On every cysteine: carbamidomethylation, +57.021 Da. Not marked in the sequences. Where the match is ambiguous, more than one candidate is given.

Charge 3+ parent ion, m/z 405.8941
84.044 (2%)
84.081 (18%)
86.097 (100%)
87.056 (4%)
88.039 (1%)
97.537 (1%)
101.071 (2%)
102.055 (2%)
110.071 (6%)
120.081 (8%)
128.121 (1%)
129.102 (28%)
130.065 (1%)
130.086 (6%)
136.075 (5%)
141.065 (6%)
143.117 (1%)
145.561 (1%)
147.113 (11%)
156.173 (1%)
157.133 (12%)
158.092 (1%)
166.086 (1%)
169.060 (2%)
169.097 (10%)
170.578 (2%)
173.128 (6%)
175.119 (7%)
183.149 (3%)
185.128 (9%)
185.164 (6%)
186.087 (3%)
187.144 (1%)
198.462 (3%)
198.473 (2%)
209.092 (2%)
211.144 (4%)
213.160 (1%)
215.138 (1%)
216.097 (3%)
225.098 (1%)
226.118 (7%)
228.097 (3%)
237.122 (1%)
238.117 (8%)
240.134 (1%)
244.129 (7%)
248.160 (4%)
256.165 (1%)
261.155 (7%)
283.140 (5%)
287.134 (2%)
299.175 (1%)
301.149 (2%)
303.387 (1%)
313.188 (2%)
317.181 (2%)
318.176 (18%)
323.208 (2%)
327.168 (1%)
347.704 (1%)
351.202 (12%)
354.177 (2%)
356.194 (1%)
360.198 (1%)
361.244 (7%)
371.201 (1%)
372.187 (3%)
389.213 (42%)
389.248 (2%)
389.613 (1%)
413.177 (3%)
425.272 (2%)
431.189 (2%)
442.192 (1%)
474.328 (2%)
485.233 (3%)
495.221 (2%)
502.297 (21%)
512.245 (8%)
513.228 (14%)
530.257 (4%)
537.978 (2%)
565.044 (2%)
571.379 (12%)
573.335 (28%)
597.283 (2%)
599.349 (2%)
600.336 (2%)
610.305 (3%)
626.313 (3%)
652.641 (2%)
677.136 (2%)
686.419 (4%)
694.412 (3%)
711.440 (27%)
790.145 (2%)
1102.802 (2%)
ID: ANTSGVIALAGNK, 0.99
Mods: none | Chemical formula: C51H90N16O18 | Monoisotopic mass: 1214.6619 Da | Share of listed intensity explained: 64% | Bond coverage: 10 of 12 | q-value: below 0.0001
Peak assignments: 147.113 y1, 261.155 y2, 318.176 y3, 389.213 y4, 502.297 y5, 573.335 y6, 686.419 y7, 186.087 b2, 287.134 b3, 431.189 b5, 530.257 b6, 129.102 y1-H2O, 130.086 y1-NH3, 244.129 y2-NH3, 301.149 y3-NH3, 371.201 y4-H2O, 372.187 y4-NH3, 169.060 b2-NH3, 413.177 b5-H2O, 512.245 b6-H2O, 513.228 b6-NH3, 626.313 b7-NH3, 158.092 a2, 157.133 int(IA-CO), 185.128 int(IA), 185.164 int(VI-CO), 213.160 int(VI), 216.097 int(NT), 256.165 int(ALA), 313.188 int(ALAG), 356.194 int(LAGN), 84.081 imm(K-NH3), 86.097 imm(L/I), 87.056 imm(N)

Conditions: Source species: Schistosoma mansoni. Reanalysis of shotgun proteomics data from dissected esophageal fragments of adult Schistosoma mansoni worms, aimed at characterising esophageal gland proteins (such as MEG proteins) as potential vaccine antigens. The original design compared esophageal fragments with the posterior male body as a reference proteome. Digest: trypsin. The spectra were recorded on Q Exactive HF.